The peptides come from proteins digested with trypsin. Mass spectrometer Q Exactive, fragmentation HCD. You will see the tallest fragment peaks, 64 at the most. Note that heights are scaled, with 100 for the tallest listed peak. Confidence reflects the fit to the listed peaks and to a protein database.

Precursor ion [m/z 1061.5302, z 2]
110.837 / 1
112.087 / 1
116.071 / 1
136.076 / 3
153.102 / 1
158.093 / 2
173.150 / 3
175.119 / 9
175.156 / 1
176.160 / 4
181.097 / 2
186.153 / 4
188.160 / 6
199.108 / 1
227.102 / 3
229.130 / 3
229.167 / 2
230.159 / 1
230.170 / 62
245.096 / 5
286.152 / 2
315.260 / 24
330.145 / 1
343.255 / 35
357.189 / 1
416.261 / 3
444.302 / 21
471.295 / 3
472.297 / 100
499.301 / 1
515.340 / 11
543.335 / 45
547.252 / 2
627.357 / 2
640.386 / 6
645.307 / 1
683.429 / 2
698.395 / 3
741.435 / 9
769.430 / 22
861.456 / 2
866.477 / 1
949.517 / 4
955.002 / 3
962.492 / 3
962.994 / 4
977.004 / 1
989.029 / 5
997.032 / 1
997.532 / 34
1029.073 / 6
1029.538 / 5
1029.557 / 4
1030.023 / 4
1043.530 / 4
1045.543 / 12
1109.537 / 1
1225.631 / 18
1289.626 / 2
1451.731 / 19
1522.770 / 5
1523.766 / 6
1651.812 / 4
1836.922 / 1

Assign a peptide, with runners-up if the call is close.
[TMT6plex]-LEAPEPM[Oxidation]PSYAQM[Oxidation]LQR
Estimated confidence: 0.99

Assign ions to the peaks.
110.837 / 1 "unknown"
112.087 / 1 "imm R-NH3"
116.071 / 1 "unknown"
136.076 / 3 "imm Y"
153.102 / 1 "unknown"
158.093 / 2 "y1-NH3"
173.150 / 3 "unknown"
175.119 / 9 "y1"
175.156 / 1 "unknown"
176.160 / 4 "unknown"
181.097 / 2 "unknown"
186.153 / 4 "unknown"
188.160 / 6 "unknown"
199.108 / 1 "int. PE-CO"
227.102 / 3 "int. PE"
229.130 / 3 "unknown"
229.167 / 2 "unknown"
230.159 / 1 "unknown"
230.170 / 62 "whole tag"
245.096 / 5 "int. PM[Oxidation]"
286.152 / 2 "y2-NH3"
315.260 / 24 "a1"
330.145 / 1 "unknown"
343.255 / 35 "b1"
357.189 / 1 "unknown"
416.261 / 3 "y3"
444.302 / 21 "a2"
471.295 / 3 "unknown"
472.297 / 100 "b2"
499.301 / 1 "y4-CH4SO"
515.340 / 11 "a3"
543.335 / 45 "b3"
547.252 / 2 "int. PSYAQ"
627.357 / 2 "y5-CH4SO"
640.386 / 6 "b4"
645.307 / 1 "unknown"
683.429 / 2 "unknown"
698.395 / 3 "y6-CH4SO"
741.435 / 9 "a5"
769.430 / 22 "b5"
861.456 / 2 "y7-CH4SO"
866.477 / 1 "b6"
949.517 / 4 "b7-CH4SO"
955.002 / 3 "unknown"
962.492 / 3 "unknown"
962.994 / 4 "unknown"
977.004 / 1 "unknown"
989.029 / 5 "unknown"
997.032 / 1 "unknown"
997.532 / 34 "unknown"
1029.073 / 6 "unknown"
1029.538 / 5 "unknown"
1029.557 / 4 "unknown"
1030.023 / 4 "unknown"
1043.530 / 4 "unknown"
1045.543 / 12 "y9-CH4SO"
1109.537 / 1 "y9"
1225.631 / 18 "unknown"
1289.626 / 2 "y11-CH4SO"
1451.731 / 19 "unknown"
1522.770 / 5 "unknown"
1523.766 / 6 "unknown"
1651.812 / 4 "unknown"
1836.922 / 1 "unknown"